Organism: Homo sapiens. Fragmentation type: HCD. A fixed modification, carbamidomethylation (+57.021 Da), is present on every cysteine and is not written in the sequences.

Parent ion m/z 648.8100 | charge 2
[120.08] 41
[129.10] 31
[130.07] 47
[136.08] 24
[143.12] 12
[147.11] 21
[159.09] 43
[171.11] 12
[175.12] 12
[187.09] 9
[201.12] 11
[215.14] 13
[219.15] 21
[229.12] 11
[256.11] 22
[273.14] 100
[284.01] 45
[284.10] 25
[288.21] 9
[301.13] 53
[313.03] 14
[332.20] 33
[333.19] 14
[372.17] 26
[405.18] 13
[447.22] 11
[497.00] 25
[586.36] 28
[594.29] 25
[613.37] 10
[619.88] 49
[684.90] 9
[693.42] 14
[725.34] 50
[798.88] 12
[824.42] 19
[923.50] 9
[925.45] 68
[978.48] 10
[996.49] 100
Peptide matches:
* NWATVMFN(deam)GQK (confidence 99%)
Molecular formula: C58H85N15O17S
Precursor mass error: +6.6 ppm
Matched intensity: 59%
Species: Homo sapiens
Order not shown by the fragments: N1-W2, T4-V5, G9-Q10
Fragment assignments: y1 (147.11), y3 (332.20), y4 (447.22), y5 (594.29), y6 (725.34), y8 (925.45), y9 (996.49), b2 (301.13), b3 (372.17), y1-H2O (129.10), y9-H2O (978.48), b2-NH3 (284.10), a2 (273.14), int. TV (201.12), immonium F (120.08), immonium W (159.09)